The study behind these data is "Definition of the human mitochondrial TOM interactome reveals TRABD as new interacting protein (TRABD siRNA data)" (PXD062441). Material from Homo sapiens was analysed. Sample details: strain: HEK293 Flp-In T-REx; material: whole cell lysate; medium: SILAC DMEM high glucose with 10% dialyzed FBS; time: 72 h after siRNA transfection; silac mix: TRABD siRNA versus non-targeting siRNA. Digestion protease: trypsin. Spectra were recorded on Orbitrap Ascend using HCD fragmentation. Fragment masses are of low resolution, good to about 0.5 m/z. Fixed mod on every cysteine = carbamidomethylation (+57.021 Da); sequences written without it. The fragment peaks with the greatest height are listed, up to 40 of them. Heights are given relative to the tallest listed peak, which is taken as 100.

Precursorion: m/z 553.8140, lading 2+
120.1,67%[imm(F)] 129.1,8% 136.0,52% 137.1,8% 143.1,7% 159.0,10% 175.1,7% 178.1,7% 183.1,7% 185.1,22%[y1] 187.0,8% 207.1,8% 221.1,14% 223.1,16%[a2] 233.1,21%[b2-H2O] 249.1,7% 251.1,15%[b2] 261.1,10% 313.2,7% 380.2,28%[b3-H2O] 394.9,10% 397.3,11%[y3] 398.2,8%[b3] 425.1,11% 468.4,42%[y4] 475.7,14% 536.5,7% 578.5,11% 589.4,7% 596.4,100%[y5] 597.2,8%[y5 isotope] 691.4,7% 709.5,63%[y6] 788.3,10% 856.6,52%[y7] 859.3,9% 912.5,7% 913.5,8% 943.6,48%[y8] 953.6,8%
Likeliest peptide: YSFIQALVR(+10.01)
ID confidence: 0.99
Calculated mass: 1105.6159 Da
Precursor mass error: -2.3 ppm
Explained intensity: 65%
Backbone bonds with an ion: 7 of 8
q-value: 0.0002
Residues whose order the peaks leave open: L7-V8